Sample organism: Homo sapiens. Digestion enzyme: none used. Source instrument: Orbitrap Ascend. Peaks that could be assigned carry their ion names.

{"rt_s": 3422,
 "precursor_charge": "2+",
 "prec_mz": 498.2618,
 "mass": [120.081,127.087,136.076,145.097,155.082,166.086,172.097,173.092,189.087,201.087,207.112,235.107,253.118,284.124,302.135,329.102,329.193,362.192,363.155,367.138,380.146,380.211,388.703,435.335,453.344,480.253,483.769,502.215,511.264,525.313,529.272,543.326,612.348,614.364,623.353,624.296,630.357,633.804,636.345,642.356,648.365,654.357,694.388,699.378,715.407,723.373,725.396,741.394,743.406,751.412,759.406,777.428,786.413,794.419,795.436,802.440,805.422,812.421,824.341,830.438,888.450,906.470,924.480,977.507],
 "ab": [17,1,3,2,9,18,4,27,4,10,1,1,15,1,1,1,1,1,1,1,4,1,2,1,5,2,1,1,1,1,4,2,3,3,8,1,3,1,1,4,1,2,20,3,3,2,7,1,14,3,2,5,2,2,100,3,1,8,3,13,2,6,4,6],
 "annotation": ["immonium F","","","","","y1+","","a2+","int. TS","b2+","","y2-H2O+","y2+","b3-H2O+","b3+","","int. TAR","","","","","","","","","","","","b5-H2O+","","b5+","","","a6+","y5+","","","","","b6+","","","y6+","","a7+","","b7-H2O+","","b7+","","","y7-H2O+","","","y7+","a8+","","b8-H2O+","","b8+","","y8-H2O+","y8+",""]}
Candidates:
#1 AETARLTSF - very strong
Formula: C43H70N12O15
Monoisotopic mass: 994.5084 Da
Share of listed intensity explained: 78%
Backbone bonds with an ion: 8 of 8
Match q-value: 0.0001
Protein: T-complex protein 1 subunit beta (CCT2, P78371)
Precursor neutral mass: 994.509 Da